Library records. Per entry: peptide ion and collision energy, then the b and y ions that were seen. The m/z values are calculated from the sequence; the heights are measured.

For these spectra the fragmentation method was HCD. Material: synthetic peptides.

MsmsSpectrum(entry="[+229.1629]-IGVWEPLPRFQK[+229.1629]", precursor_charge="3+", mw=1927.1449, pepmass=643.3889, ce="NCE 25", masses=[651.403, 639.382, 622.372, 557.850, 504.334, 499.344, 452.782, 400.276, 376.276, 343.254], heights=[4, 3, 3, 100, 2, 8, 5, 3, 2, 8], assignment=["y3", "b9^2", "y8^2", "y7^2", "y2", "b3", "y5^2", "b2", "y1", "b1"])

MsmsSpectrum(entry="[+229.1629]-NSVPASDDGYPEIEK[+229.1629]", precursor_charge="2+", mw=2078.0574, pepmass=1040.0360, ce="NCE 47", masses=[844.498, 698.403, 627.366, 618.402, 530.314, 505.318, 431.245, 376.276, 344.213], heights=[5, 1, 1, 5, 17, 10, 100, 25, 92], assignment=["y5", "b5", "b4", "y3", "b3", "y2", "b2", "y1", "b1"])

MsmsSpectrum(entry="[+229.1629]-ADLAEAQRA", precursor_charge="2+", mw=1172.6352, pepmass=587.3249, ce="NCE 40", masses=[928.494, 873.442, 800.435, 758.416, 729.398, 645.331, 600.355, 574.294, 529.318, 445.252, 416.234, 374.215, 301.207, 246.156], heights=[10, 5, 18, 31, 54, 11, 51, 8, 50, 42, 100, 22, 23, 11], assignment=["b7", "y8", "b6", "y7", "b5", "y6", "b4", "y5", "b3", "y4", "b2", "y3", "b1", "y2"])

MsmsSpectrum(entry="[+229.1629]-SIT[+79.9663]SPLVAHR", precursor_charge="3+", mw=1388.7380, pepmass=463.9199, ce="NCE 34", masses=[908.469, 698.332, 692.420, 595.367, 482.283, 430.286, 383.215, 346.714, 317.202, 312.178, 298.187, 241.645, 192.111, 175.119, 156.593], heights=[1, 4, 20, 35, 100, 11, 59, 18, 7, 13, 2, 7, 4, 28, 2], assignment=["b6", "b4", "y6", "y5", "y4", "b2", "y3", "y6^2", "b1", "y2", "y5^2", "y4^2", "y3^2", "y1", "y2^2"])

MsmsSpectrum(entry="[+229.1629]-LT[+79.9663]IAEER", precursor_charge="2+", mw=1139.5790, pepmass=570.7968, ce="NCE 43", masses=[708.389, 617.325, 524.268, 504.241, 433.204, 343.254, 304.162, 175.119], heights=[2, 15, 2, 12, 5, 31, 100, 100], assignment=["b4", "y5", "b2", "y4", "y3", "b1", "y2", "y1"])

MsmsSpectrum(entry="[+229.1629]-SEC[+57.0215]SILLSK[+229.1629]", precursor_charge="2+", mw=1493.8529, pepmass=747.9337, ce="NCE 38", masses=[1178.665, 1119.592, 1049.623, 1032.560, 919.476, 889.592, 806.392, 802.560, 693.307, 689.476, 606.275, 576.392, 463.308, 446.245, 445.300, 376.276, 317.202], heights=[5, 10, 11, 32, 77, 15, 89, 13, 90, 61, 37, 65, 100, 56, 3, 61, 44], assignment=["y8", "b8", "y7", "b7", "b6", "y6", "b5", "y5", "b4", "y4", "b3", "y3", "y2", "b2", "y6^2", "y1", "b1"])

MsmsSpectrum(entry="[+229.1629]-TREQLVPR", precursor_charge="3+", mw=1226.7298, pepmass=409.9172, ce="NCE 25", masses=[956.573, 857.504, 741.425, 616.362, 612.383, 527.316, 484.324, 478.790, 449.267, 429.256, 372.714, 371.240, 331.218, 308.684, 272.172, 244.163, 186.124, 175.119, 136.589], heights=[3, 5, 9, 12, 14, 13, 35, 100, 5, 26, 15, 40, 5, 19, 61, 16, 2, 38, 2], assignment=["b6", "b5", "y6", "b3", "y5", "b7^2", "y4", "b6^2", "y7^2", "b5^2", "b4^2", "y3", "b1", "b3^2", "y2", "b2^2", "y3^2", "y1", "y2^2"])

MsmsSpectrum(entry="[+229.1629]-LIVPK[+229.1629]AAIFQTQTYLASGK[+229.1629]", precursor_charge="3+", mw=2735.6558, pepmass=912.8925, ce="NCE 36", masses=[1727.953, 1656.916, 1641.050, 1585.879, 1540.003, 1472.795, 1411.944, 1325.726, 1264.876, 1197.668, 1151.792, 1141.170, 1109.174, 1096.620, 1091.635, 1073.656, 1043.109, 1017.114, 1009.717, 968.561, 935.582, 885.058, 867.514, 821.029, 770.505, 706.476, 704.450, 632.941, 591.366, 576.399, 555.407, 540.881, 520.329, 505.362, 456.338, 433.297, 376.276, 343.254], heights=[3, 5, 2, 9, 7, 25, 8, 22, 14, 59, 14, 19, 10, 30, 72, 21, 3, 23, 6, 61, 54, 47, 62, 41, 79, 56, 73, 86, 100, 90, 90, 32, 83, 18, 82, 44, 24, 71], assignment=["y14", "y13", "b11", "y12", "b10", "y11", "b9", "y10", "b8", "y9", "b7", "y17^2", "b16^2", "y8", "y16^2", "b15^2", "y15^2", "b14^2", "b5", "y7", "b13^2", "b12^2", "y6", "b11^2", "b10^2", "b9^2", "y5", "b8^2", "y4", "b7^2", "b3", "b6^2", "y3", "b5^2", "b2", "y2", "y1", "b1"])

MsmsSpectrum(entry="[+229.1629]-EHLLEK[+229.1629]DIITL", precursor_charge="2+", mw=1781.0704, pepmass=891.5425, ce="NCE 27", masses=[1423.872, 1286.813, 1173.729, 1060.645, 931.603, 851.482, 825.995, 775.471, 722.440, 718.929, 712.440, 662.387, 609.356, 604.874, 496.272, 359.213], heights=[5, 3, 5, 4, 6, 5, 38, 100, 5, 46, 3, 55, 7, 7, 7, 12], assignment=["y10", "y9", "y8", "y7", "y6", "b5", "b10^2", "b9^2", "b4", "b8^2", "y10^2", "b7^2", "b3", "b6^2", "b2", "b1"])

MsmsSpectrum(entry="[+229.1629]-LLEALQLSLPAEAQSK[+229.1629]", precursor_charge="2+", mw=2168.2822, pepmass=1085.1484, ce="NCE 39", masses=[1513.879, 1400.795, 1272.736, 1159.652, 1097.677, 1072.620, 1010.645, 959.536, 897.561, 862.483, 791.446, 769.502, 662.403, 656.418, 591.366, 585.381, 463.308, 456.338, 376.276, 343.254], heights=[4, 8, 12, 20, 22, 14, 30, 100, 65, 4, 10, 56, 32, 79, 23, 79, 36, 34, 48, 55], assignment=["y12", "y11", "y10", "y9", "b8", "y8", "b7", "y7", "b6", "y6", "y5", "b5", "y4", "b4", "y3", "b3", "y2", "b2", "y1", "b1"])

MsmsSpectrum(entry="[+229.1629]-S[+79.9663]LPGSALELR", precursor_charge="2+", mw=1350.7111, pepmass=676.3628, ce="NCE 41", masses=[955.557, 842.473, 822.396, 745.420, 688.399, 664.327, 601.367, 530.330, 510.253, 421.740, 417.246, 397.169, 288.203, 175.119], heights=[8, 40, 2, 8, 4, 1, 5, 6, 3, 3, 6, 25, 100, 83], assignment=["y9", "y8", "b6", "y7", "y6", "b4", "y5", "y4", "b2", "y8^2", "y3", "b1", "y2", "y1"])

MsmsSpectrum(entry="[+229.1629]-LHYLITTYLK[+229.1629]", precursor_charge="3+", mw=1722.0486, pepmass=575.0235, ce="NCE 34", masses=[970.592, 967.603, 869.545, 854.518, 756.461, 753.471, 652.423, 643.377, 536.324, 489.360, 485.800, 480.313, 435.276, 378.734, 376.276, 343.254, 326.715, 322.192, 240.660], heights=[2, 8, 14, 42, 43, 37, 53, 42, 5, 83, 11, 52, 39, 100, 70, 5, 2, 83, 6], assignment=["b6", "y6", "b5", "y5", "b4", "y4", "y3", "b3", "b7^2", "y2", "b6^2", "b2", "b5^2", "b4^2", "y1", "b1", "y3^2", "b3^2", "b2^2"])

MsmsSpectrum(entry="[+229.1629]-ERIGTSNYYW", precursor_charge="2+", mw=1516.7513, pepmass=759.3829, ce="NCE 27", masses=[1313.669, 1159.553, 1150.605, 987.542, 873.499, 786.467, 657.338, 628.398, 575.806, 515.314, 494.275, 437.253, 393.737, 368.160, 359.213, 205.097], heights=[14, 4, 27, 16, 2, 2, 100, 1, 65, 4, 19, 1, 2, 23, 3, 18], assignment=["b9", "y9", "b8", "b7", "b6", "b5", "b9^2", "b3", "b8^2", "b2", "b7^2", "b6^2", "b5^2", "y2", "b1", "y1"])

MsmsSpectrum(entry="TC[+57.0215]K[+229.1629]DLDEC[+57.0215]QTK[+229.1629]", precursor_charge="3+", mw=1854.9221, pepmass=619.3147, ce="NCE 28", masses=[1091.524, 1009.482, 962.481, 894.455, 847.455, 797.929, 765.413, 734.370, 690.310, 626.281, 619.300, 605.382, 546.266, 505.245, 481.744, 477.323, 447.731, 424.231, 383.210, 376.276, 367.689, 262.086], heights=[2, 3, 3, 1, 2, 1, 5, 1, 2, 3, 100, 7, 2, 1, 4, 10, 1, 1, 3, 5, 3, 1], assignment=["b7", "y6", "b6", "y5", "b5", "y9^2", "y4", "b4", "b9^2", "b8^2", "y8^2", "y3", "b7^2", "y6^2", "b6^2", "y2", "y5^2", "b5^2", "y4^2", "y1", "b4^2", "b2"])